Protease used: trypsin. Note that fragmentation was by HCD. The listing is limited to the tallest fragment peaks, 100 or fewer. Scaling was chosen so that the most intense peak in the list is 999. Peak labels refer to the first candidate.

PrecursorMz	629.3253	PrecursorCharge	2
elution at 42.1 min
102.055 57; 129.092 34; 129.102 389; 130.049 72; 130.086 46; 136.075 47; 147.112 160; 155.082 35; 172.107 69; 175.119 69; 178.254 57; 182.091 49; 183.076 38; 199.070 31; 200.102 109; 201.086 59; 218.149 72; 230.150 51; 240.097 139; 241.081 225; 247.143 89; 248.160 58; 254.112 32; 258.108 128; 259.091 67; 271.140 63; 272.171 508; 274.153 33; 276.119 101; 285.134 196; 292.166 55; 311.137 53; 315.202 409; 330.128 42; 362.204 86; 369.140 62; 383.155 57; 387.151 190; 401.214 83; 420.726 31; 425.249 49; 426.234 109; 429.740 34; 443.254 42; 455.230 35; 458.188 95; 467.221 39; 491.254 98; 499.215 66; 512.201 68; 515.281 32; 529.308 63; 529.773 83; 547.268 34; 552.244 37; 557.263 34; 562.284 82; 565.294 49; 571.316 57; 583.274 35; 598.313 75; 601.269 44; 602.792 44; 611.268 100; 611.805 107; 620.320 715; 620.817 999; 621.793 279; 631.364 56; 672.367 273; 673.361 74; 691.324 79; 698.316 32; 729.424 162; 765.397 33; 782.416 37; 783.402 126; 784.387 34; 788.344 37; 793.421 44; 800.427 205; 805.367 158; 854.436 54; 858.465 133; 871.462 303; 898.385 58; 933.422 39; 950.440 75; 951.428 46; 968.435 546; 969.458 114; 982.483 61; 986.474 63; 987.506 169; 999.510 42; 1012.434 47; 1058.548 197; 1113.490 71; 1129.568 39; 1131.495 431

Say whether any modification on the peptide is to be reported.
No, there is none to report.

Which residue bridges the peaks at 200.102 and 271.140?
The residue matching the gap of 71.038 is alanine (A), residue mass 71.037.

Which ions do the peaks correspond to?
y1 = 175.119 | y2 = 272.171 | y3 = 401.214 | y4 = 529.308 | y6 = 729.424 | y7 = 858.465 | y7(2+) = 429.740 | y8 = 987.506 | y9 = 1058.548 | y9(2+) = 529.773 | y10(2+) = 565.294 | b2 = 200.102 | b3 = 271.140 | b9 = 986.474 | y7-H2O(2+) = 420.726 | b2-H2O = 182.091 | b2-NH3 = 183.076 | b3-NH3 = 254.112 | b4-NH3 = 383.155 | b5-NH3 = 512.201 | b6-NH3 = 611.268 | b9-NH3 = 969.458 | a2 = 172.107 | precursor-H2O(2+) = 620.320 | precursor-NH3(2+) = 620.817 | int. AEE = 330.128 | Imm-E = 102.055

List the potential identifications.
QAAEEVTKEPR
Probability: 0.99
Runners-up: none close
Looks chimeric with: KYYNEAENTK (2+, m/z 630.30): y1 = 147.112 | y2 = 248.160 | b2 = 292.166 | y3 = 362.204 | b3 = 455.230 | y5 = 562.284 | y6 = 691.324 | b5 = 698.316 | y7 = 805.367 | y8 = 968.435 | b8 = 1012.434 | y9 = 1131.495